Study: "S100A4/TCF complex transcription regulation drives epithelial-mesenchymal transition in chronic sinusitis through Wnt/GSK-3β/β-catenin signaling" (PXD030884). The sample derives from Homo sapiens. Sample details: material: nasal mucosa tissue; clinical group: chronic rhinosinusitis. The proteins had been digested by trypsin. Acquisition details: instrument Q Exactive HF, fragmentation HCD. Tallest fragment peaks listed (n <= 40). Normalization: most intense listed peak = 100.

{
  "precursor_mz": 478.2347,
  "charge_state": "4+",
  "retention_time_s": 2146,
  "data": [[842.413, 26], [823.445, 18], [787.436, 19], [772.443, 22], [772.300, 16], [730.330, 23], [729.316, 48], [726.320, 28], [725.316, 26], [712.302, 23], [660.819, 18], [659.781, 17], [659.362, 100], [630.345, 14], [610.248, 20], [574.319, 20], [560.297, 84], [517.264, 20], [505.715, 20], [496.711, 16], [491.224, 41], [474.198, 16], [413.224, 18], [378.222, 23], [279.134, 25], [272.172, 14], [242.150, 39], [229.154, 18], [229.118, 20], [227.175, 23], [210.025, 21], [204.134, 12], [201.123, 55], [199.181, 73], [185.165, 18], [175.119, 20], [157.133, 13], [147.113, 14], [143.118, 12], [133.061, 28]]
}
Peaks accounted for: 175.119 y1; 413.224 y3; 560.297 y4; 659.362 y5; 772.443 y6; 505.715 b9++; 496.711 b9-H2O++
Top hit: QEHTVDGENQIVFTHR
Est. probability: 90%
Modified residues: none
Calculated monoisotopic mass: 1908.9078 Da
Mass error: +1.0 ppm
Cleavages seen: 6 of 15
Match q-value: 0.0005
From protein: Tenascin (TNC, P24821)
Location: 88-103
Peptide ends: one end was not made by the enzyme